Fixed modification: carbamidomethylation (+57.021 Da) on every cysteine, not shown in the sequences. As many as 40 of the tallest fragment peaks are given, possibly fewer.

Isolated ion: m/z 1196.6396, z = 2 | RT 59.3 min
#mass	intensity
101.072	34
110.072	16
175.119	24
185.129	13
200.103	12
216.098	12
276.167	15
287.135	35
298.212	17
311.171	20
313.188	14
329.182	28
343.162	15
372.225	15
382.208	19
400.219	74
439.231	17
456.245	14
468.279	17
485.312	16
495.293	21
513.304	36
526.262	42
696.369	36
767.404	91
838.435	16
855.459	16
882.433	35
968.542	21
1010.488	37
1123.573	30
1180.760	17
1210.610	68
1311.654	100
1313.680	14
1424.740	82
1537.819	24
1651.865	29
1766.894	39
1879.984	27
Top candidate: LSQALLDNLLTSLQDAGLSYTR
Match confidence: high, 99%
Mods: none
Elemental formula: C104H174N28O36
Calculated monoisotopic mass: 2391.2646 Da
Precursor mass error: +0.0 ppm
Residues whose order the peaks leave open: L1-Q3, G17-L18
Labelled peaks: 101.072: Imm-Q | 175.119: y1 | 185.129: internal AL | 200.103: internal QA | 216.098: internal SQ | 276.167: y2 | 287.135: internal SQA | 298.212: internal ALL | 311.171: b3-H2O | 313.188: internal QAL | 329.182: b3 | 343.162: internal LDN | 372.225: a4 | 382.208: b4-H2O | 400.219: b4 | 439.231: y3 | 456.245: internal LLDN | 485.312: a5 | 495.293: b5-H2O | 513.304: b5 | 526.262: y4 | 696.369: y6 | 767.404: y7 | 838.435: b8-NH3 | 855.459: b8 | 882.433: y8 | 968.542: b9 | 1010.488: y9 | 1123.573: y10 | 1210.610: y11 | 1311.654: y12 | 1424.740: y13 | 1537.819: y14 | 1651.865: y15 | 1766.894: y16 | 1879.984: y17

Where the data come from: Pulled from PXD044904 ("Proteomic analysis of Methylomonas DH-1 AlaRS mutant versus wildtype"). The sample was taken from Methylomonas sp. The study asks why a single-point mutation (L219M) in alanyl-tRNA synthetase raises lactate tolerance in the methanotroph Methylomonas sp. DH-1. Whole-cell proteomes of strains carrying wild-type AlaRS or AlaRS L219M were compared under normal growth and lactate stress. Sample details: strain: DH-1; material: cells; medium: nitrate mineral salts medium with 20% methane. Proteins were digested with trypsin. MS2 spectra: HCD, acquired on Q Exactive Plus.